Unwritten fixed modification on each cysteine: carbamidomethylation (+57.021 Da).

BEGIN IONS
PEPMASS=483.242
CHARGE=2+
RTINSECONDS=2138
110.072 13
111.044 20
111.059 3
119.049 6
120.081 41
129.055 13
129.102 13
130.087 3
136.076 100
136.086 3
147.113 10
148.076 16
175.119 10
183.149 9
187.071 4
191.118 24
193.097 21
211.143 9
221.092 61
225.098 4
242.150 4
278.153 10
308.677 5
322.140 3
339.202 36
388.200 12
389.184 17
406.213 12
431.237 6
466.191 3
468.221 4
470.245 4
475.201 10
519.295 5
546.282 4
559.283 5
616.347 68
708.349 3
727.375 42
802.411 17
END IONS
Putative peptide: YGQ(deam)PIQMK
Confidence: 0.99
Competing matches: none
Molecular formula: C43H68N10O13S
Calculated monoisotopic mass: 964.4688 Da
Source protein: Heat shock 70 kDa protein 4L (HSPA4L, O95757)
Precursor neutral mass: 964.469 Da
Peak labels: 129.102 (y1-H2O), 130.087 (y1-NH3), 136.076 (immonium Y), 147.113 (y1), 183.149 (int PI-CO), 187.071 (int GQ(deam)), 193.097 (a2), 211.143 (int PI), 221.092 (b2), 242.150 (int IQ), 278.153 (y2), 308.677 (y5(2+)), 322.140 (a3), 339.202 (int PIQ), 388.200 (y3-H2O), 389.184 (y3-NH3), 406.213 (y3), 470.245 (int PIQM), 519.295 (y4), 616.347 (y5), 802.411 (y7)

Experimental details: Sample: Homo sapiens. Cleavage enzyme: trypsin. MS2 fragmentation method: HCD.